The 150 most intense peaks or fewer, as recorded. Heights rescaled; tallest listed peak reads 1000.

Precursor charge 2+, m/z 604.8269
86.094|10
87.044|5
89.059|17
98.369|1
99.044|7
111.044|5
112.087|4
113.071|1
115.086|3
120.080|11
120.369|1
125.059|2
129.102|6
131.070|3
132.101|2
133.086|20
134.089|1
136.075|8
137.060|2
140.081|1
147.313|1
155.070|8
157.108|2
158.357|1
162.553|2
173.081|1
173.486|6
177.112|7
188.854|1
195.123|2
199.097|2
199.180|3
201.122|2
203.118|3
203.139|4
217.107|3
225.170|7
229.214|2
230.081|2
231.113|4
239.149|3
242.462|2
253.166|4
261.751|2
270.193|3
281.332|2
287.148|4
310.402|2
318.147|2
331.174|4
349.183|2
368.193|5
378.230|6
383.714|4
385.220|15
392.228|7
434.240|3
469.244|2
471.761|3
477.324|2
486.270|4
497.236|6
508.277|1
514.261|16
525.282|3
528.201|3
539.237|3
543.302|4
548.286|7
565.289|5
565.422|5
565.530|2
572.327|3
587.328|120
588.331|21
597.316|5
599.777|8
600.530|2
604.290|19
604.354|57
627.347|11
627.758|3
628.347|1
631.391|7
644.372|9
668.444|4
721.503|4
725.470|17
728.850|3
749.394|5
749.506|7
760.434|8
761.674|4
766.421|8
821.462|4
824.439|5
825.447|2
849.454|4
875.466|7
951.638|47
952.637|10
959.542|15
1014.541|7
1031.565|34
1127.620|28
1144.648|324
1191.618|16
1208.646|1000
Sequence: RLDELRM[+15.9949]FL [highly likely]
Calculated mass: 1207.6383 Da; Error: +0.8 ppm; Cleavages seen: 6 of 8; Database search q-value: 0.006; Protein match: Syndetin (VPS50, Q96JG6); Measured neutral mass: 1207.639 Da; Stretches of unproven order: R1-L2, M7-F8
Labelled peaks: 86.094 imm L/I, 112.087 imm R-NH3, 120.080 imm F, 132.101 y1, 253.166 b2-NH3, 270.193 b2, 368.193 b3-NH3, 383.714 b6-NH3^2+, 385.220 b3, 392.228 b6^2+, 486.270 a4, 497.236 b4-NH3, 514.261 b4, 565.289 y4-NH3, 627.347 b5, 628.347 b5 M+1, 631.391 y5-CH4SO, 760.434 y6-CH4SO, 766.421 b6-NH3, 824.439 y6, 825.447 y6 M+1, 875.466 y7-CH4SO, 1208.646 prec

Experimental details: The sample was sourced from Homo sapiens. Recorded for this sample: run type: fraction series; strain: SK-N-MC expressing HLA-A*02:01; material: cells; health: Ewing sarcoma; treatment: untreated; extract: HLA class I peptides (bb7.2 immunoprecipitation); fraction: 8. Prep note: protease digestion skipped. Run on Orbitrap Fusion.